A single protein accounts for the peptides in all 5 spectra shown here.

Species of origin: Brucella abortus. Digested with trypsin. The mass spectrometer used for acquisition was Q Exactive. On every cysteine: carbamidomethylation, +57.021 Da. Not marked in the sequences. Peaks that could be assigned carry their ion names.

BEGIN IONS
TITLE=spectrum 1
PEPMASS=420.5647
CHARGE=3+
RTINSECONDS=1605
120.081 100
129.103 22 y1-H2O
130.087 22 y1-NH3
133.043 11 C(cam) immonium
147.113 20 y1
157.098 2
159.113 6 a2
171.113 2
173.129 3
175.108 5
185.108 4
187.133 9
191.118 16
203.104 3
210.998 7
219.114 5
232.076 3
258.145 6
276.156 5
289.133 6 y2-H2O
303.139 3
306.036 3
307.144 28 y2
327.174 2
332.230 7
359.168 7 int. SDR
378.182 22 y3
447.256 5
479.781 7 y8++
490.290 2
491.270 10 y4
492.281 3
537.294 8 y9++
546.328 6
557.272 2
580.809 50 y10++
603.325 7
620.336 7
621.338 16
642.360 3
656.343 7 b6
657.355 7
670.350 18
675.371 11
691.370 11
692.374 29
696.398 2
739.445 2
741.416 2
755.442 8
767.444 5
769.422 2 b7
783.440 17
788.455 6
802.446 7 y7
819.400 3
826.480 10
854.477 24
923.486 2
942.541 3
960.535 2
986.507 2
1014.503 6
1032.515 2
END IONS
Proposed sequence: VSDRPTLIACK [99%]
Further peaks fit a co-eluting peptide: TTVATIEVDGKK, charge 3, m/z 421.24; its peaks: b2 203.104, y3 332.230, y4 447.256, y5 546.328, y6 675.371, y7 788.455, y9 960.535

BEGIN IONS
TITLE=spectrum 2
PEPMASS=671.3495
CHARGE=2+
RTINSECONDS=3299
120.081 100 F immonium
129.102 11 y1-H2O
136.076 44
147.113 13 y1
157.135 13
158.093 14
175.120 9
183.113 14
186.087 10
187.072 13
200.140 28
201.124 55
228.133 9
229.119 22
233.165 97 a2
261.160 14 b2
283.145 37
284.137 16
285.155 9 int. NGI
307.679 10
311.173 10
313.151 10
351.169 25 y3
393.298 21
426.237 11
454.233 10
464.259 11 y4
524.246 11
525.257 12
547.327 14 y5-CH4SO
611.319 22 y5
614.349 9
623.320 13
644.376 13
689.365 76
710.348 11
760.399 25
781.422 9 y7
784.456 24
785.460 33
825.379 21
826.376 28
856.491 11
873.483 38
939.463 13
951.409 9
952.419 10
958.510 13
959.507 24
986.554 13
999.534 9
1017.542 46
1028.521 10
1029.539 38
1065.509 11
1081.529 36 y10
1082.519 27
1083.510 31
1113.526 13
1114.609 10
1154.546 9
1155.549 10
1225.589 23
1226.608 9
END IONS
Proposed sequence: FIGENGIFIGM[Oxidation]K [99%]
Further peaks fit a co-eluting peptide: DLSAHVSDLSGAALGPDALAK, charge 3, m/z 670.02; its peaks: b2 229.119, b5 524.246, y6 614.349, b7 710.348, y8 784.456

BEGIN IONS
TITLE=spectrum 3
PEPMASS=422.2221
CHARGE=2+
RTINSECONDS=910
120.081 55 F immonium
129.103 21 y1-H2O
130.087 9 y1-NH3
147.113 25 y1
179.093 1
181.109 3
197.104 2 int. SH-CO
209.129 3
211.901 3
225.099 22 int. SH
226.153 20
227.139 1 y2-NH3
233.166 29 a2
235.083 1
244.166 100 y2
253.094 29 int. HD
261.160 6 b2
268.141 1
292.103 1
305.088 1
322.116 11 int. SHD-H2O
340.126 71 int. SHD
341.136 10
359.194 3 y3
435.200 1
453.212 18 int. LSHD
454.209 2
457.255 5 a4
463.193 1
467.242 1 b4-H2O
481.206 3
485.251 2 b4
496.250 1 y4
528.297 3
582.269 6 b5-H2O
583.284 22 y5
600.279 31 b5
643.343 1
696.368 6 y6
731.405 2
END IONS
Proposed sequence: FLSHDPK [99%]

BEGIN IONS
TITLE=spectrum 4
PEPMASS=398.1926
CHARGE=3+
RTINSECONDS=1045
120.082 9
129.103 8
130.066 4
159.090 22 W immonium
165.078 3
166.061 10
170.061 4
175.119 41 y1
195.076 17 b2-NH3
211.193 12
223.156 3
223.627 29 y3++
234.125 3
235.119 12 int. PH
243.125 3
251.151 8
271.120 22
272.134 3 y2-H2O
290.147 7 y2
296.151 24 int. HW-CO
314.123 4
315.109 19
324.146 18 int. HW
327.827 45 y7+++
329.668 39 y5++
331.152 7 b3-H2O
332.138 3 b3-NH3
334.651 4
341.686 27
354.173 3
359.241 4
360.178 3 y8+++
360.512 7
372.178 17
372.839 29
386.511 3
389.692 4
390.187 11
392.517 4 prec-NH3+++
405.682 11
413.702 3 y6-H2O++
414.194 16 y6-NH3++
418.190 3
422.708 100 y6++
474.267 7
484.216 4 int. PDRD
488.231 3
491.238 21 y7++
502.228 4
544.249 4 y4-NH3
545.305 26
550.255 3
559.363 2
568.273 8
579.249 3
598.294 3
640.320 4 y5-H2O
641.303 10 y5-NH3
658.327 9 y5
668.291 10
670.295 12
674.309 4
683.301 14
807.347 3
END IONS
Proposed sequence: NPHWPDRDR [99%]

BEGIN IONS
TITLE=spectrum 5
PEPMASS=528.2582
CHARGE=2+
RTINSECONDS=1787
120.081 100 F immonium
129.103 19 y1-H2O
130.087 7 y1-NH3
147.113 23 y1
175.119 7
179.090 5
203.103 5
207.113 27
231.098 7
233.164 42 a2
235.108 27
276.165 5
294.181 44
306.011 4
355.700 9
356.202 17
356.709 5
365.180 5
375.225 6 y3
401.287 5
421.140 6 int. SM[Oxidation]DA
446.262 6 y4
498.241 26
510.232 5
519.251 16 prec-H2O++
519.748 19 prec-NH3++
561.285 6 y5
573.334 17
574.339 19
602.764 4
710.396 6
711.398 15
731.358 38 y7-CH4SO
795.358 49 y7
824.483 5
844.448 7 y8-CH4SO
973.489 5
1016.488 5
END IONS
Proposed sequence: FLSM[Oxidation]DAVEK [99%]

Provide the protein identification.
Transketolase (tkt, Q57BF3).

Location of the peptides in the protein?
FLSMDAVEK (16-24), FLSHDPK (47-53), NPHWPDRDR (54-62), VSDRPTLIACK (233-243), FIGENGIFIGMK (619-630).

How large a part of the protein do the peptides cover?
7% (48 of 663 residues).